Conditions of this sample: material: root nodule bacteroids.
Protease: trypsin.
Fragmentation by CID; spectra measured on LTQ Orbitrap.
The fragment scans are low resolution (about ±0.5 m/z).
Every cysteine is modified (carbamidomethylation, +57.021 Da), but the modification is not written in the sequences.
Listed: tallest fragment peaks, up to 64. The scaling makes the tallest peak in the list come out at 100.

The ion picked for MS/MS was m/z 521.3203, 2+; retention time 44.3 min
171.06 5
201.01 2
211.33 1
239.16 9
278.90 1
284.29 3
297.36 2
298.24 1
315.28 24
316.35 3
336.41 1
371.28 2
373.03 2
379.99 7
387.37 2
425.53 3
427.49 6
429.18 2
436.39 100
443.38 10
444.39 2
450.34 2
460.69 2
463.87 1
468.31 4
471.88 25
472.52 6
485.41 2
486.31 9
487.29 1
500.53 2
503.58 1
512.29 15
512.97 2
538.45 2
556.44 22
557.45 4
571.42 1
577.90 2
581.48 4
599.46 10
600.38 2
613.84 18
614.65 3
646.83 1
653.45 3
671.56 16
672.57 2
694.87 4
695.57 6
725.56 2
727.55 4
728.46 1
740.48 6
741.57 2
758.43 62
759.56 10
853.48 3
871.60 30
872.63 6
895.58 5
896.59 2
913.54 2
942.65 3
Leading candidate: VAISDLKPAK (almost certain)
PTMs: none; Molecular formula: C47H84N12O14; Share of listed intensity explained: 79%; Bonds covered: 8 of 9; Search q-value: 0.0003; Source protein: Esterase-like activity of phytase family protein (E0H31_19530, A0A8G2MP63); Residues: 653-662; Organism: Rhizobium leguminosarum; Order taken from the database: P8-A9
Assigned peaks:
b2	171.06
b3	284.29
y3	315.28
b4	371.28
y8^2+	436.39
y4	443.38
y4 isotope	444.39
b5-18	468.31
y9^2+	471.88
b5	486.31
b5 isotope	487.29
prec-18^2+	512.29
y5-18	538.45
y5	556.44
y5 isotope	557.45
b6-18	581.48
b6	599.46
b6 isotope	600.38
y6-18	653.45
y6	671.56
y6 isotope	672.57
b7	727.55
b7 isotope	728.46
y7-18	740.48
y7	758.43
y7 isotope	759.56
y8-18	853.48
y8	871.60
y8 isotope	872.63
b9	895.58
b9 isotope	896.59
y9	942.65